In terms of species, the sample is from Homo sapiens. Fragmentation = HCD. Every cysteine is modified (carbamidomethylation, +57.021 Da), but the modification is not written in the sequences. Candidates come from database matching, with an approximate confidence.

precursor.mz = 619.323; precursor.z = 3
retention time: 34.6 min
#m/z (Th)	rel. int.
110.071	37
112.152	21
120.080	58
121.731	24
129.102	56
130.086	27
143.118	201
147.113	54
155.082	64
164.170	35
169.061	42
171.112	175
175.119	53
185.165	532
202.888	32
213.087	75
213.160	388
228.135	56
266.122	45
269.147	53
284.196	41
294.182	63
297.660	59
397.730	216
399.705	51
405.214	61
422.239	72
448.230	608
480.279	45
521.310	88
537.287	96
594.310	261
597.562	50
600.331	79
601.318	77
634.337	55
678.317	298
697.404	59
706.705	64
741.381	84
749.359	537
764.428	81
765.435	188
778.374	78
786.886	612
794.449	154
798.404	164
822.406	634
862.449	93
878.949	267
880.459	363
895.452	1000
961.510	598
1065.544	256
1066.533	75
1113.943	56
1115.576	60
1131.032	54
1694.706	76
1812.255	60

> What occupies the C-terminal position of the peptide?
Arginine, written R.

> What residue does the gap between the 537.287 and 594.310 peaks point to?
With a residue mass of 57.021, glycine (G) matches the gap of 57.023.

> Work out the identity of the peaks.
175.119 [y1 +R] | 537.287 [y4 +PHQ] | 269.147 [y4^2+] | 594.310 [y5 +G] | 297.660 [y5^2+] | 741.381 [y6 +F] | 798.404 [y7 +G] | 399.705 [y7^2+] | 895.452 [y8 +P] | 448.230 [y8^2+] | 786.886 [y14^2+] | 822.406 [y15^2+ +A] | 878.949 [y16^2+ +L] | 213.160 [b2 +VL] | 284.196 [b3 +A] | 961.510 [b9] | 1115.576 [b11 +PG] | 778.374 [y14-NH3^2+] | 185.165 [a2] | 155.082 [int(PG)] | 213.087 [int(PD)] | 266.122 [int(HQ)] | 678.317 [int(PRPPDD)] | 110.071 [H immonium] | 120.080 [F immonium]

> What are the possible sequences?
VLAPRPPDDPGFGPHQR, confident

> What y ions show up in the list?
y1, y4, y5, y6, y7, y8, y14, y15 and y16.

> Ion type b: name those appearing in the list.
b2, b3, b9 and b11.

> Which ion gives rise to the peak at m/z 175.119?
The m/z 175.119 peak is y1, meaning the last residue (R), charge 1+.

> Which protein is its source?
Disintegrin and metalloproteinase domain-containing protein 17 (ADAM17, P78536), residues 15 to 31.